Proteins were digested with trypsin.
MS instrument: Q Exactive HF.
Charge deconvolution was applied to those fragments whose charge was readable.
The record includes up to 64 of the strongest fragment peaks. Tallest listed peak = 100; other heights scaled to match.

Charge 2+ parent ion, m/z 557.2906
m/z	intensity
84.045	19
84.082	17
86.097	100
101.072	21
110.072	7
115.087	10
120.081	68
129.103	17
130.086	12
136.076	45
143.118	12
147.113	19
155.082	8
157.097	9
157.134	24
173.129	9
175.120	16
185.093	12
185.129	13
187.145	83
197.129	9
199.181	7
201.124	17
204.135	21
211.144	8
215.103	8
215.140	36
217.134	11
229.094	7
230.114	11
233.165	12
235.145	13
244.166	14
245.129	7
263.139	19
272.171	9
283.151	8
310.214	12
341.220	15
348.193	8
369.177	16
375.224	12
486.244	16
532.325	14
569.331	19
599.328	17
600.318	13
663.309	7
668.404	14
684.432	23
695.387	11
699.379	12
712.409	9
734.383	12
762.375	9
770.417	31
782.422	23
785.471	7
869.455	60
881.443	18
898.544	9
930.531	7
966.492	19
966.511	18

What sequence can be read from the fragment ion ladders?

Since the precursor at m/z 557.2906 has charge 2+, its neutral mass is 1112.567 Da.

y ions read from the C-terminal end; the starting point is water plus a proton (19.018):
y1 175.120: +156.102 = R
y2 272.171: +97.051 = P
y4 532.325: +260.154 = a gap (could be F + L/I, in either order)
y5 695.387: +163.062 = Y
y6 782.422: +87.035 = S
y7 869.455: +87.033 = S
y8 966.511: +97.056 = P
Last y ion to whole peptide (MH+): 147.06 = F

From these steps alone: FPSSY(260.154 Da)PR.

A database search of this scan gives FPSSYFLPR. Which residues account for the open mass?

FL weighs 260.152, for the gap of 260.154.
The peptide's calculated mass is 1112.565 Da.

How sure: confident
What each peak is: y1 = 175.12, y2 = 272.17, y4 = 532.33, y5 = 695.39, y5^2+ = 348.19, y6 = 782.42, y7 = 869.46, y8 = 966.51, b2 = 245.13, a2 = 217.13, Imm-L/I = 86.10, Imm-F = 120.08, Imm-Y = 136.08